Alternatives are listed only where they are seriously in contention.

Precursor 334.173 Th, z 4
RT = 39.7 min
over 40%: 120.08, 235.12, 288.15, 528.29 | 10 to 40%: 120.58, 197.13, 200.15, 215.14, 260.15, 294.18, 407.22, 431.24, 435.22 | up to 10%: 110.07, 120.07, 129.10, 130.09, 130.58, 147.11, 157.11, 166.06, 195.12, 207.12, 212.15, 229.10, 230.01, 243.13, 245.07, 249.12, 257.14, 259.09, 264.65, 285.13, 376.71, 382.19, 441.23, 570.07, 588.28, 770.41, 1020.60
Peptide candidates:
1) RMFEELPHFK, probability 0.99
Modified residues: none
Bond coverage: 6 of 9
Protein's organism: Homo sapiens
Precursor neutral mass: 1332.663 Da
Residues the ladder does not order: R1-M2, E4-L6
Assignments: Imm-H 110.07; Imm-F 120.08; y1-H2O 129.10; y1-NH3 130.09; y1 147.11; internal PH-CO 207.12; internal PH 235.12; internal HF-CO 257.14; internal EE 259.09; a2 260.15; y4²⁺ 264.65; internal HF 285.13; b2 288.15; y2 294.18; y6-H2O²⁺ 376.71; internal PHF 382.19; a3 407.22; y3 431.24; b3 435.22; y7-H2O²⁺ 441.23; y4 528.29

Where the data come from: Biological source: Homo sapiens. Protein digestion was performed with trypsin. Spectra were acquired by HCD fragmentation.